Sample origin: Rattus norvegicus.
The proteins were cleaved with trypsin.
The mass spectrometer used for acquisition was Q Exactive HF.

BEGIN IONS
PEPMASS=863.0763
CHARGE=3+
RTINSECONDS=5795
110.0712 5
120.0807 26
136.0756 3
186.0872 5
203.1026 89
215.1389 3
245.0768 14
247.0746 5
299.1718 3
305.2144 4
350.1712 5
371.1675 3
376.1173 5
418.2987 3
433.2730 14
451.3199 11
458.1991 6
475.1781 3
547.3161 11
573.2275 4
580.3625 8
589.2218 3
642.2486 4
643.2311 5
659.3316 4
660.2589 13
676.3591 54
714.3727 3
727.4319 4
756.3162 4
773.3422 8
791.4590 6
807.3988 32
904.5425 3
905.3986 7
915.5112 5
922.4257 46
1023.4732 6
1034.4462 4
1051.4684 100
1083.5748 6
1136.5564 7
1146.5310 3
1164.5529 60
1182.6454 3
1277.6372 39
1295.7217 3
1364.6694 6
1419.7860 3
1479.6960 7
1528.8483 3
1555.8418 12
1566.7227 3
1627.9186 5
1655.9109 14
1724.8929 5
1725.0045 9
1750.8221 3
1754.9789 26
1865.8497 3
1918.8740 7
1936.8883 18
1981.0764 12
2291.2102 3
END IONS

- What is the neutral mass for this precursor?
  The calculation (m/z − 1.00728) × 3 returns 2586.207 Da.

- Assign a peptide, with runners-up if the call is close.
  (tmtpro)-QNEMN(deam)ELISDSGQNAITSFPS
ID confidence: 99%
Also possible: none found

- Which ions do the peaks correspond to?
  120.0807 [imm(F)]; 186.0872 [int(GQ)]; 203.1026 [y2]; 215.1389 [int(IT)]; 245.0768 [int(N(deam)E)]; 247.0746 [int(MN(deam))]; 299.1718 [int(NAI)]; 305.2144 [cleaved tag]; 350.1712 [y3]; 371.1675 [int(GQNA)]; 376.1173 [int(EMN(deam))]; 433.2730 [b1]; 547.3161 [b2]; 659.3316 [b3-NH3]; 676.3591 [b3]; 807.3988 [b4]; 905.3986 [b5-NH3]; 922.4257 [b5]; 1023.4732 [a6]; 1034.4462 [b6-NH3]; 1051.4684 [b6]; 1136.5564 [a7]; 1164.5529 [b7]; 1277.6372 [b8]; 1364.6694 [b9]; 1479.6960 [b10]; 1566.7227 [b11]; 1865.8497 [b14]; 1918.8740 [b15-H2O]; 1936.8883 [b15]

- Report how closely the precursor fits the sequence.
  m/z calculated: 863.0766. Resulting error: -0.4 ppm.

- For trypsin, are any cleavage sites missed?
  Missed sites: 0.